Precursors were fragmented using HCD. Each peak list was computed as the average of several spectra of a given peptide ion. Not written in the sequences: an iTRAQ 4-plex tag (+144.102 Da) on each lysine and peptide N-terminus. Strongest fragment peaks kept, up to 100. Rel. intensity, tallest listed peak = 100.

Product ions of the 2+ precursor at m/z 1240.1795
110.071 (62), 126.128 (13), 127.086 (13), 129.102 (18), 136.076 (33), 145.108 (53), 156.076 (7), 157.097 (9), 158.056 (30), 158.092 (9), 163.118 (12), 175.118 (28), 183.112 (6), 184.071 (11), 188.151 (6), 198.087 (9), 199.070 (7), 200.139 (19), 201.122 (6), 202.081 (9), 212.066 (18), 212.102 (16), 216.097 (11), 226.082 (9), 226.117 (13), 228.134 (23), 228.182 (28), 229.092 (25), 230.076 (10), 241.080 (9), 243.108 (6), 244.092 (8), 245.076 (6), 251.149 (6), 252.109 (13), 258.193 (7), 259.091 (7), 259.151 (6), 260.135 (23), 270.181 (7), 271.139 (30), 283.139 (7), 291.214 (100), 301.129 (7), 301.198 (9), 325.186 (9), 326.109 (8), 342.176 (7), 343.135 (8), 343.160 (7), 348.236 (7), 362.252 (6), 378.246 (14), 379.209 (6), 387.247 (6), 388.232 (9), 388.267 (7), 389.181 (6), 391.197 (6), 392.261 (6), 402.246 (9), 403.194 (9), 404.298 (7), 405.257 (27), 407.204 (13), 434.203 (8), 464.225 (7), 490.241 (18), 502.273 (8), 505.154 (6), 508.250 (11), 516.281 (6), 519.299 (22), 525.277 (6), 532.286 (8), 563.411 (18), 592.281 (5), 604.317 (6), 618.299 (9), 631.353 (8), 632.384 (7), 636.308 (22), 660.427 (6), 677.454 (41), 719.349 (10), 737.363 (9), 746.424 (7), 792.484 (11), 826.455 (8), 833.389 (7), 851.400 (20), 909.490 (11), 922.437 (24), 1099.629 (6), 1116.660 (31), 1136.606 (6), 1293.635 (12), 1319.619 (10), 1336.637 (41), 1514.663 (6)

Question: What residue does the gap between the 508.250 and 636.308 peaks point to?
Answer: The spacing comes out at 128.058. That corresponds to glutamine (Q), residue mass 128.059.

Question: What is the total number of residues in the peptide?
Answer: Its length is 18 residues.

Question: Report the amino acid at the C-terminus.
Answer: The residue is lysine (K).

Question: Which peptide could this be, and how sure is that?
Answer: DFTQTNALTNLPNLDNKK
Posterior probability: 0.99

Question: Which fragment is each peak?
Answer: 291.214 [y1] | 563.411 [y2] | 677.454 [y3] | 792.484 [y4] | 1116.660 [y7] | 260.135 [b1] | 407.204 [b2] | 508.250 [b3] | 636.308 [b4] | 737.363 [b5] | 851.400 [b6] | 922.437 [b7] | 660.427 [y3-NH3] | 1099.629 [y7-NH3] | 490.241 [b3-H2O] | 618.299 [b4-H2O] | 719.349 [b5-H2O] | 833.389 [b6-H2O] | 379.209 [a2] | 325.186 [internal NLP] | 343.160 [internal NLD] | 502.273 [internal DNK] | 826.455 [internal PNLDNK] | 145.108 [whole tag]

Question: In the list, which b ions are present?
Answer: b1, b2, b3, b4, b5, b6 and b7.

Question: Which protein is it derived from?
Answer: High molecular weight rhoptry protein 2 (RhopH2, C0H571), residues 477 to 494.

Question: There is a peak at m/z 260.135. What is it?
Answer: What appears at m/z 260.135 is b1, namely the first residue (D), charge 1+.

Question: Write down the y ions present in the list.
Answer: y1, y2, y3, y4 and y7.